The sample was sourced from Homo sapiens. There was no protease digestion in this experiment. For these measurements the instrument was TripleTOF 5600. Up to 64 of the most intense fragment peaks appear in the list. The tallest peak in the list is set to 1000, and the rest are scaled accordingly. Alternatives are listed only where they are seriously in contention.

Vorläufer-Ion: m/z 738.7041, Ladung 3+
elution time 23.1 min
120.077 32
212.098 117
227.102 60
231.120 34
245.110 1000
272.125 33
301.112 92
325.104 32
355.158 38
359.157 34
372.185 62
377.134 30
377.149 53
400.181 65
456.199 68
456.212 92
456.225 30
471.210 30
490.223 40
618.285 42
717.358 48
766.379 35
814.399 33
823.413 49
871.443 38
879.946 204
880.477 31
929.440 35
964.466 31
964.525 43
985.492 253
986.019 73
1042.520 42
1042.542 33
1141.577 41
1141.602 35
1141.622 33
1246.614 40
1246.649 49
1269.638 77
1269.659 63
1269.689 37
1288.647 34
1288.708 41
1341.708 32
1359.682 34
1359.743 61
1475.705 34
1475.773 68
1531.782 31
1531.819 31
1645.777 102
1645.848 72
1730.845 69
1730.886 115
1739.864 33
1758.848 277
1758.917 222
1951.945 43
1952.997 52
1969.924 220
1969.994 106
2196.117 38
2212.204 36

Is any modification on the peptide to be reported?
Negative.

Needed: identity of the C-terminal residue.
Glutamate, i.e. E.

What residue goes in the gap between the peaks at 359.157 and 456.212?
The separation is 97.055, consistent with proline (P) at residue mass 97.053.

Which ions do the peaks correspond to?
245.110: y2
359.157: y3
456.212: y4
301.112: b4
400.181: b5
471.210: b6
618.285: b7
717.358: b8
1269.659: b13
1531.782: b15
766.379: b15 2+
1645.777: b16
823.413: b16 2+
1758.848: b17
879.946: b17 2+
1969.994: b19
985.492: b19 2+
227.102: y2-H2O
964.525: b10-H2O
814.399: b16-H2O 2+
871.443: b17-NH3 2+
1951.945: b19-H2O
1952.997: b19-NH3
372.185: a5
1730.886: a17
272.125: internal GDV
377.149: internal FDN
490.223: internal FDNL

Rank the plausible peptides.
GAGDVAFVKHSTVFDNLPNPE
Match confidence: 99%

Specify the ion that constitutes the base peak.
What appears at m/z 245.110 is y2, namely the last 2 residues (PE), charge 1+.

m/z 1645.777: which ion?
What appears at m/z 1645.777 is b16, namely the first 16 residues (GAGDVAFVKHSTVFDN), charge 1+.